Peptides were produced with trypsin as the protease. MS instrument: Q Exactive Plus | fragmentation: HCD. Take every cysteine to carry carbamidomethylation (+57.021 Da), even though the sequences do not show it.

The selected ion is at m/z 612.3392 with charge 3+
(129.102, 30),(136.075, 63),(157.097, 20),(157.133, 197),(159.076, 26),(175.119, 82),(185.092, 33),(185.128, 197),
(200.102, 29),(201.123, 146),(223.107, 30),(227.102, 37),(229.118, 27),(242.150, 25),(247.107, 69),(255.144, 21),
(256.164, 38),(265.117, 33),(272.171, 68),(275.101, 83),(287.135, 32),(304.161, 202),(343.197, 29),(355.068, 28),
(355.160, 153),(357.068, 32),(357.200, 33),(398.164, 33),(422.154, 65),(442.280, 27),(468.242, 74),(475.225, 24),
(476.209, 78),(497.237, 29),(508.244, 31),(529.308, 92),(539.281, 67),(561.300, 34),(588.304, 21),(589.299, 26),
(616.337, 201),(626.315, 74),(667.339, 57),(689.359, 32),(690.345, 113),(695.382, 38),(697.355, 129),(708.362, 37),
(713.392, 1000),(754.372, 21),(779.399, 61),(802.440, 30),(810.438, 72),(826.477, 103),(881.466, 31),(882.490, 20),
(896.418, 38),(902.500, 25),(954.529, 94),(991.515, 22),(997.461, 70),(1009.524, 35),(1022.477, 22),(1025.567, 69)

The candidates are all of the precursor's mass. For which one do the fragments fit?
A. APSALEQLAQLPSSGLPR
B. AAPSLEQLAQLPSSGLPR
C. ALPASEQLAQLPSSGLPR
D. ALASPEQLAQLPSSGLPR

It's D: ALASPEQLAQLPSSGLPR. Matched b and y ions by option: 15 for A, 15 for B, 16 for C and 18 for D.

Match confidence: near certain
Ion assignments: {"157.097": "internal SP-CO", "157.133": "a2", "159.076": "internal AS", "175.119": "y1", "185.092": "internal SP", "185.128": "b2", "200.102": "internal AQ", "227.102": "internal PE", "242.150": "internal QL", "255.144": "y2-NH3", "256.164": "b3", "272.171": "y2", "343.197": "b4", "355.160": "internal PEQ", "357.200": "y7²⁺", "442.280": "y4", "468.242": "internal PEQL", "529.308": "y5", "539.281": "internal PEQLA", "616.337": "y6", "667.339": "internal PEQLAQ", "695.382": "y7-H2O", "697.355": "b7", "713.392": "y7", "810.438": "b8", "826.477": "y8", "881.466": "b9", "882.490": "y17²⁺", "954.529": "y9", "991.515": "b10-H2O", "1009.524": "b10", "1025.567": "y10"}